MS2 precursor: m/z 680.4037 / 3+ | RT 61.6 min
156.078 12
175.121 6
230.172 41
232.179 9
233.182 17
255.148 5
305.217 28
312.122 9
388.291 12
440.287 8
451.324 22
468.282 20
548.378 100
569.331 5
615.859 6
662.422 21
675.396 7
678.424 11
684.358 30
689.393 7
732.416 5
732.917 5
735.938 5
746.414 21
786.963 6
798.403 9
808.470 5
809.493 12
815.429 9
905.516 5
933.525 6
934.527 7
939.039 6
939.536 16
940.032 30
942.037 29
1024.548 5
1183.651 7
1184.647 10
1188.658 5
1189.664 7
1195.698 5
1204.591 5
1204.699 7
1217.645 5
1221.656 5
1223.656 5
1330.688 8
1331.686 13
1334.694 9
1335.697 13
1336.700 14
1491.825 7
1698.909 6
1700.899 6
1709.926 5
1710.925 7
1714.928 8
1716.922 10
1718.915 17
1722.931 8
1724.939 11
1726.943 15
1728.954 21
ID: (tmtpro)-YTDNK(tmtpro)FNPK(tmtpro)
Certainty: near certain
Formula: C75[13C]21H150N16[15N]6O25
Error: +11.0 ppm
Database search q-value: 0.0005
Source protein: Ras-related protein Rab-27B (Rab27b, Q99P58)
Organism: Mus musculus
Measured neutral mass: 2038.189 Da
Residues the ladder does not order: none
Labelled peaks:
305.217,intact tag
440.287,a_1
451.324,y_1
468.282,b_1
548.378,y_2
569.331,b_2
615.859,b_5 2+
662.422,y_3
678.424,y_6 2+
684.358,b_3
689.393,b_6 2+
735.938,y_7 2+
746.414,b_7 2+
798.403,b_4
808.470,internal NK(tmtpro)FN
809.493,y_4
1491.825,b_7

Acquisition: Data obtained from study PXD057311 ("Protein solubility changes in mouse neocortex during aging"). Sample: Mus musculus. Recorded for this sample: run type: fraction series; material: neocortex; fraction: basic pH fraction 20. Proteolysis was carried out with trypsin. Data were collected with HCD fragmentation on Orbitrap Exploris 480.